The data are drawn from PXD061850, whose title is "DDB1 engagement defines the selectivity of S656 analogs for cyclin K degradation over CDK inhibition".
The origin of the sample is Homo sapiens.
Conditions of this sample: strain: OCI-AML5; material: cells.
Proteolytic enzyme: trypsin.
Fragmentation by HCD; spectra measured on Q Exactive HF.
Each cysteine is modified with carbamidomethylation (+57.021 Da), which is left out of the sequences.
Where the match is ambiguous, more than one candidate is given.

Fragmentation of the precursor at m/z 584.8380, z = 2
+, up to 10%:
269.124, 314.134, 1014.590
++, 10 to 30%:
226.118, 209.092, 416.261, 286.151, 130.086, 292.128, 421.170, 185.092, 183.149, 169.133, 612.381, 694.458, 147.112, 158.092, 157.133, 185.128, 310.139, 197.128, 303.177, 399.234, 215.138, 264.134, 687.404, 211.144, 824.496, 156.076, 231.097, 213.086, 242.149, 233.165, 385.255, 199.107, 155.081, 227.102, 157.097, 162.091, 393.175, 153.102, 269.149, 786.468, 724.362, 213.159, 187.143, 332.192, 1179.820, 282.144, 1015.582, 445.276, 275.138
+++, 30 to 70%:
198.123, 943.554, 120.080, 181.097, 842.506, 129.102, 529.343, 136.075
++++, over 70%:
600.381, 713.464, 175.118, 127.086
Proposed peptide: (+26.02)-QATELALLQR
Chance of being right: 85%
Alternative assignments: none found
Theoretical neutral mass: 1167.6612 Da | Backbone bonds with an ion: 9 of 9 | Organism: Homo sapiens | Observed mass: 1167.661 Da | Order not fixed by the main ion series: none
Ion assignments:
127.086 a(1)
155.081 b(1)
157.133 internal-LA-CO
158.092 y(1)-NH3
175.118 y(1)
185.128 internal-LA
198.123 a(2)
209.092 b(2)-NH3
213.086 internal-TE-H2O
226.118 b(2)
231.097 internal-TE
242.149 internal-LQ
286.151 y(2)-NH3
303.177 y(2)
310.139 b(3)-NH3
399.234 y(3)-NH3
416.261 y(3)
529.343 y(4)
600.381 y(5)
713.464 y(6)
824.496 y(7)-H2O
842.506 y(7)
943.554 y(8)
1014.590 y(9)